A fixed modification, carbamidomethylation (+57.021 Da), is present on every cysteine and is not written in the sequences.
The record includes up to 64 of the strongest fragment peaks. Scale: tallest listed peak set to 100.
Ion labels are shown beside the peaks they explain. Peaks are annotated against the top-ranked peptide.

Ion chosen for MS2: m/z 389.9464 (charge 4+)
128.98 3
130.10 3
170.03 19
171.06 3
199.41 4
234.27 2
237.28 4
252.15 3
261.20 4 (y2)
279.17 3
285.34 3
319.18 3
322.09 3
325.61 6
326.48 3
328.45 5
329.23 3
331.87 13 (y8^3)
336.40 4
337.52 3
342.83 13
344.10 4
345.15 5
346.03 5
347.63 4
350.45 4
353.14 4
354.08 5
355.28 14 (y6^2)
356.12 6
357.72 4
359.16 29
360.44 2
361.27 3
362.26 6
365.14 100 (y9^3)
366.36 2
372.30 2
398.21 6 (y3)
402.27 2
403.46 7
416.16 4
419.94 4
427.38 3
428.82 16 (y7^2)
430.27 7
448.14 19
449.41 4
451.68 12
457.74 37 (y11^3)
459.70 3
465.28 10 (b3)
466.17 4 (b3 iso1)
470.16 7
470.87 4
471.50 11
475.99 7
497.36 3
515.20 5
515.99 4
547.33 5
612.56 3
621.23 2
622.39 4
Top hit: WYDVHFPTLHNK
Estimated confidence: firm, 99%
Mass error: -0.5 ppm; Intensity explained: 41%; Protein match: VWFD domain-containing protein (MUC5ACL, A0A8V0ZTK4); Location: 1478-1489; Organism: Gallus gallus; Stretches of unproven order: Y2-D3, P7-L9, N11-K12

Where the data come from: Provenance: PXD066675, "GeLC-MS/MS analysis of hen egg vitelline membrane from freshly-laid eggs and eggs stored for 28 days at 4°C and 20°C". Species of origin: Gallus gallus. Sample details: strain: Lohmann Tradition laying hens; material: egg vitelline membrane; time: 28 days storage; treatment: storage at 20 °C. The protease used was trypsin. Instrument | LTQ Orbitrap Velos. Fragment tolerance: 0.5 m/z.